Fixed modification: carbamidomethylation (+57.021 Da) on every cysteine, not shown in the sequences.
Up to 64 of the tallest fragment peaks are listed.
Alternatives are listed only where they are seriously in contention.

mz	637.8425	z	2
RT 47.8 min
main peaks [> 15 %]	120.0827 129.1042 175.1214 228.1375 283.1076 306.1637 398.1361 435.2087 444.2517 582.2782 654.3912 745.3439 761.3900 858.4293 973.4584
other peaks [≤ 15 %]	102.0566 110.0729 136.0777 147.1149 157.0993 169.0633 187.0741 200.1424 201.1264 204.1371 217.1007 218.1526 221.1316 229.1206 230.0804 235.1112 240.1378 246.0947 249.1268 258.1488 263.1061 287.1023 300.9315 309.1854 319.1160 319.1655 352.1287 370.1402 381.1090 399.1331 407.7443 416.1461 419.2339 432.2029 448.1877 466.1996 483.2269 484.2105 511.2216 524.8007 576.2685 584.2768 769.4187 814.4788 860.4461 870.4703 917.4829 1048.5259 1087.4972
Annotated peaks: 147.11 -> y1 | 218.15 -> y2 | 444.25 -> y4 | 654.39 -> y6 | 769.42 -> y7 | 870.47 -> y8 | 157.10 -> b2 | 258.15 -> b3 | 200.14 -> y2-H2O | 201.13 -> y2-NH3 | 240.14 -> b3-H2O | 129.10 -> a2 | 102.06 -> imm E | 120.08 -> imm F
Putative peptide: GVTFTDPIPEAK
Confidence: 99%
Modifications: none
Chemical formula: C58H91N13O19
Calculated mass: 1273.6554 Da
Precursor mass error: +11.8 ppm
Share of listed intensity explained: 21%
Bonds covered: 8 of 11
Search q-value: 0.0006
Precursor neutral mass: 1273.670 Da
Stretches of unproven order: G1-V2, P7-I8, P9-E10
Likely interfering peptide: EGNDLYFEMR (2+), giving 175.12 -> y1 | 187.07 -> b2 | 306.16 -> y2 | 416.15 -> b4 | 435.21 -> y3 | 582.28 -> y4 | 745.34 -> y5 | 858.43 -> y6 | 973.46 -> y7 | 1087.50 -> y8

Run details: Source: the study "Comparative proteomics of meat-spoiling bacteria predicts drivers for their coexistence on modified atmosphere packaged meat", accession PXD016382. Enzymatic digestion was performed using trypsin. Tandem mass spectra were obtained on Q Exactive HF-X by means of HCD fragmentation.